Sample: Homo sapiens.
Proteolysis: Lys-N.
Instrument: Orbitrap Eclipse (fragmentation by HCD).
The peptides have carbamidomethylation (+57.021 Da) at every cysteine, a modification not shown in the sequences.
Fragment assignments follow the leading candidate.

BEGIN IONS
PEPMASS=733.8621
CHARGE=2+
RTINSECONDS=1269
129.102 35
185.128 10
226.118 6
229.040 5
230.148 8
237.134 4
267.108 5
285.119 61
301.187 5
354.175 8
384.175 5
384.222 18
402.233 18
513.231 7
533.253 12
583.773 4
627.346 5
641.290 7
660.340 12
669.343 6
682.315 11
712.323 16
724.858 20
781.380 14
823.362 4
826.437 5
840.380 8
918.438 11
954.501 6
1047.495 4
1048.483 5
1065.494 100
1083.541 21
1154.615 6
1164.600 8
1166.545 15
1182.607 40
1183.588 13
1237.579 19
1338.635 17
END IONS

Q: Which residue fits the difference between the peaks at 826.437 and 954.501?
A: The spacing comes out at 128.064. That corresponds to glutamine (Q), residue mass 128.059.

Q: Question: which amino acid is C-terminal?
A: Glutamate, E.

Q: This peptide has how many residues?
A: Length: 13 residues.

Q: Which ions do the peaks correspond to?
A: y2 at 285.119, y4 at 513.231, y5 at 641.290, y6 at 712.323, y7 at 840.380, y9 at 1065.494, y9++ at 533.253, y10 at 1166.545, y10++ at 583.773, y11 at 1237.579, y12 at 1338.635, b2 at 230.148, b3 at 301.187, b4 at 402.233, b6 at 627.346, b8 at 826.437, b9 at 954.501, b10 at 1083.541, b11 at 1182.607, b12++ at 660.340, y2-H2O at 267.108, y7-NH3 at 823.362, y9-H2O at 1047.495, y9-NH3 at 1048.483, b4-H2O at 384.222, b11-H2O at 1164.600, a11 at 1154.615, precursor-H2O++ at 724.858, int(PQ) at 226.118, int(VH) at 237.134, int(PQQ) at 354.175, int(PQQAQE) at 682.315

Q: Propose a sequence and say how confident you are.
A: KTATPQQAQEVHE [0.99]